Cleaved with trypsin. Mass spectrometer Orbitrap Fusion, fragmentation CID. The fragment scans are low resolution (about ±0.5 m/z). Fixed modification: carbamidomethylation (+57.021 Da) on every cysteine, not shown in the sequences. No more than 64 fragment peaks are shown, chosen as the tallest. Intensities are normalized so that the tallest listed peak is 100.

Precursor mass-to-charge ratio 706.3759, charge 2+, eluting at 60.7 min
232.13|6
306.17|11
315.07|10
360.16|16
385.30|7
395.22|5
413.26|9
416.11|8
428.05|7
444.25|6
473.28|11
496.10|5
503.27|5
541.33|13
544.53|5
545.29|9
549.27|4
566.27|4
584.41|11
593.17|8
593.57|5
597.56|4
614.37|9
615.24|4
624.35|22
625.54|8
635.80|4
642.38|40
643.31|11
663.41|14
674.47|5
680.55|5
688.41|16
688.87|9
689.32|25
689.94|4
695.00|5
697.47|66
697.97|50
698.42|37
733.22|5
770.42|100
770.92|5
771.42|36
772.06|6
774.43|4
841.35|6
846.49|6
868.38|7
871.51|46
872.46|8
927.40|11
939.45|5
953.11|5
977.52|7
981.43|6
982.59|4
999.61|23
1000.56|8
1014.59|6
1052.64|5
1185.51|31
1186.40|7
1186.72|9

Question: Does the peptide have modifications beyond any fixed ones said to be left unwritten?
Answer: Negative.

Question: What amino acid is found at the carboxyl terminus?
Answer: The residue is arginine (R).

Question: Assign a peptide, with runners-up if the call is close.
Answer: LIGEQTPEALQGR (prob. 99%)

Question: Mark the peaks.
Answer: 232.13: y2 | 360.16: y3 | 385.30: a4 | 395.22: b4-H2O | 413.26: b4 | 473.28: y4 | 541.33: b5 | 584.41: y11-H2O²⁺ | 614.37: a6 | 624.35: b6-H2O | 625.54: b6-H2O M+1 | 642.38: b6 | 643.31: b6 M+1 | 697.47: precursor-H2O²⁺ | 770.42: y7 | 868.38: b8 | 871.51: y8 | 872.46: y8 M+1 | 939.45: b9 | 999.61: y9 | 1000.56: y9 M+1 | 1052.64: b10 | 1185.51: y11 | 1186.40: y11 M+1